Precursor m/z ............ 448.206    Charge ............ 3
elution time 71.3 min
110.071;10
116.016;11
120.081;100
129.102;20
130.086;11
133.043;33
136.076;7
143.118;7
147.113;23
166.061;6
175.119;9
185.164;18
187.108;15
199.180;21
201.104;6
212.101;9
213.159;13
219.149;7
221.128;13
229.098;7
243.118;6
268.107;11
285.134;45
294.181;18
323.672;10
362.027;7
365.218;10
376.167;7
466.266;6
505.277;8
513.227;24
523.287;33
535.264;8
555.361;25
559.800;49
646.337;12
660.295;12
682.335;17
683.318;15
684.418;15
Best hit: FHPMFC[+57.0215]GTAFK, high
PTMs: carbamidomethylation on C6; Molecular formula: C63H87N15O14S2; Explained intensity: 55%; Backbone bonds with an ion: 8 of 10; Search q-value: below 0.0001; Observed mass: 1341.596 Da; Order not shown by the fragments: F1-H2, P3-M4
Fragment matches: immonium F (120.081); b2 (285.134); y5 (523.287); immonium C(cam) (133.043); b4 (513.227); y1 (147.113); y1-H2O (129.102); y2 (294.181); y6 (683.318); b5 (660.295); y1-NH3 (130.086); immonium H (110.071); y3 (365.218); y5-H2O (505.277); PMF internal (376.167); y4 (466.266)

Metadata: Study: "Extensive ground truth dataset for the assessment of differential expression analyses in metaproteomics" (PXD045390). Enzyme used for proteolysis: trypsin. Fragmentation: HCD; instrument: Orbitrap Exploris 480.